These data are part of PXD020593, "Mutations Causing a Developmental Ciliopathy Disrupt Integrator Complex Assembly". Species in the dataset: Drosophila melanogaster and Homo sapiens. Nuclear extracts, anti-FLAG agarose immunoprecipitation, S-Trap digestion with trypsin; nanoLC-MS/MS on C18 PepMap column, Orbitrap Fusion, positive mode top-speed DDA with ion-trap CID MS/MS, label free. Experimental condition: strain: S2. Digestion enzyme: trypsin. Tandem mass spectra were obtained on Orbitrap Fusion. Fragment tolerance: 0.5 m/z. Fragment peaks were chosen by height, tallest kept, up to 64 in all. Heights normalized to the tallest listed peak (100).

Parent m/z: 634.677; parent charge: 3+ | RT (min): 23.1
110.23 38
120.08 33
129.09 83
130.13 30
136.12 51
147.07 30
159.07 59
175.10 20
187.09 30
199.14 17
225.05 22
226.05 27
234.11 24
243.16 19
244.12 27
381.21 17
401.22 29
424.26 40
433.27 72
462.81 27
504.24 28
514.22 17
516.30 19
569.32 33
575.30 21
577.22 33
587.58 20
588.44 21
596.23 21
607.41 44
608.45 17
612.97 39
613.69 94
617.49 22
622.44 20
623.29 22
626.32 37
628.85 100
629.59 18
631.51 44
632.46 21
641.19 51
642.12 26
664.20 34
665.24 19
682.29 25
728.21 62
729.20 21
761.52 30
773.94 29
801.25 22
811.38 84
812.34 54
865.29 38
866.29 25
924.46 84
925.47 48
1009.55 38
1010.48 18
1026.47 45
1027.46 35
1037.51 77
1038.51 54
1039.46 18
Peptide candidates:
1) LRGEILELIHSPYM(ox)SK | almost certain, 99%
Modified residues: oxidation on M14 | Chemical formula: C85H140N22O25S | Calculated mass: 1901.0081 Da | Share of listed intensity explained: 52% | Bond coverage: 10 of 15 | Order not shown by the fragments: L1-I5, P12-Y13
Matched peaks:
  129.09 y1-18
  136.12 immonium Y
  147.07 y1
  234.11 y2
  381.21 y3
  433.27 y7^2+
  462.81 b8^2+
  569.32 b5
  622.44 b11-18^2+
  623.29 y5-18 or b11-17^2+
  628.85 prec-18^3+
  631.51 b11^2+
  641.19 y5
  642.12 y5 13C
  682.29 b6
  728.21 y6
  729.20 y6 13C
  761.52 b13^2+
  811.38 b7
  812.34 b7 13C
  865.29 y7
  866.29 y7 13C
  924.46 b8
  925.47 b8 13C
  1037.51 b9
  1038.51 b9 13C